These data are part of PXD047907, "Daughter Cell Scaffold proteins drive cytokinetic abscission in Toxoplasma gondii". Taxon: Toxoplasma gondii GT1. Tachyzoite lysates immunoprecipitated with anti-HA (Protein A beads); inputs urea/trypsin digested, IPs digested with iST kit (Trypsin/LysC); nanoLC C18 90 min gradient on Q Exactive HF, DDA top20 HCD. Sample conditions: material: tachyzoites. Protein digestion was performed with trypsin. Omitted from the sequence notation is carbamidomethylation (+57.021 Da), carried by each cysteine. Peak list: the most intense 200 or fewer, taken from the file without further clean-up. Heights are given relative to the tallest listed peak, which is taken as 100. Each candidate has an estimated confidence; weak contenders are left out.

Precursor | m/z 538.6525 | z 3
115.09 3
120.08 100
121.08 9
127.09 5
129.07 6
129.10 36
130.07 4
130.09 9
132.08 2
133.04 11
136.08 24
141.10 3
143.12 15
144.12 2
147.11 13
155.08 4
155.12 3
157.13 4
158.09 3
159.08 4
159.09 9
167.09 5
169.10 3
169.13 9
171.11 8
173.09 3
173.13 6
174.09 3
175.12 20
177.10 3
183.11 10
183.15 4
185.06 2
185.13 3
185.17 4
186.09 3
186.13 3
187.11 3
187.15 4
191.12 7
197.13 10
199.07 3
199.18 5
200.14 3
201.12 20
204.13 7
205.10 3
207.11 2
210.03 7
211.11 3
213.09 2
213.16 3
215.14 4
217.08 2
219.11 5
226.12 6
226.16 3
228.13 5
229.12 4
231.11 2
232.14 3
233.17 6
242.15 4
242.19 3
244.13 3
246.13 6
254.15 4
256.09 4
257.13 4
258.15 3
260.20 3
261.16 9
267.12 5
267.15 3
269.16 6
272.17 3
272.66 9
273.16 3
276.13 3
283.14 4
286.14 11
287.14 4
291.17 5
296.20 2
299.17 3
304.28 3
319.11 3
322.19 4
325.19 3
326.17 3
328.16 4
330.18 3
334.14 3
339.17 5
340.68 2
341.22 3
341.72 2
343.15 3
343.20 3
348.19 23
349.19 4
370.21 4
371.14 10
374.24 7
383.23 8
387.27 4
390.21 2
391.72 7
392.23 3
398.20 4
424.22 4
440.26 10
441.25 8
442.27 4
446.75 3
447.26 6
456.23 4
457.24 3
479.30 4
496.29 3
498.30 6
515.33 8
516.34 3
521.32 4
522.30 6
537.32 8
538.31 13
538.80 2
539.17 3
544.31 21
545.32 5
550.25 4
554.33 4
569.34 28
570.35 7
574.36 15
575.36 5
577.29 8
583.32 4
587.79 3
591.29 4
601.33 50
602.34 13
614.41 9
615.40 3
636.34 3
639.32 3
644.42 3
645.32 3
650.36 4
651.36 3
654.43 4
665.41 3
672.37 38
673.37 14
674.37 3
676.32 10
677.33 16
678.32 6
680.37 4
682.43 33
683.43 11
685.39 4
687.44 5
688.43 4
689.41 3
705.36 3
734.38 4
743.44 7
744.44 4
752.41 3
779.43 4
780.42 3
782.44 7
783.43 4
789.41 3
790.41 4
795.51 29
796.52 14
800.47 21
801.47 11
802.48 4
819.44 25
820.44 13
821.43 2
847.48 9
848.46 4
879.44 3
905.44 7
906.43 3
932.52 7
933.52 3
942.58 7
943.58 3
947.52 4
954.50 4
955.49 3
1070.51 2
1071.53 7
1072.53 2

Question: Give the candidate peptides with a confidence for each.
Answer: KLAGQALLFAGPVGSGK
Certainty: almost certain

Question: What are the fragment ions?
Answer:
ion	m/z
y1	147.11
y2	204.13
y3	291.17
y4	348.19
y5	447.26
y6	544.31
y6++	272.66
y7	601.33
y8	672.37
y9	819.44
y10	932.52
b2	242.19
b5	498.30
b6	569.34
b7	682.43
b7++	341.72
b8	795.51
b9	942.58
y1-H2O	129.10
y1-NH3	130.09
y2-H2O	186.13
y2-NH3	187.11
y4-H2O	330.18
y7-H2O	583.32
b3-NH3	296.20
b7-NH3	665.41
a7	654.43
internal-GP-CO	127.09
internal-AG	129.07
internal-GP	155.08
internal-LA-CO	157.13
internal-GQ-CO	158.09
internal-PV-CO	169.13
internal-LA	185.13
internal-GQ	186.09
internal-FA-CO	191.12
internal-PV	197.13
internal-FA	219.11
internal-AGP	226.12
internal-LAG	242.15
internal-VGS	244.13
internal-GPV	254.15
internal-AGQ	257.13
internal-FAG	276.13
internal-AGPV	325.19
internal-AGQA	328.16
internal-LAGQ	370.21
internal-PVGSG	398.20
imm(F)	120.08
imm(F) iso1	121.08
y6++ iso1	273.16
y4 iso1	349.19
y6 iso1	545.32
y7 iso1	602.34
y8 iso1	673.37
y8 iso2	674.37
b7 iso1	683.43
b8 iso1	796.52
y9 iso1	820.44
y10 iso1	933.52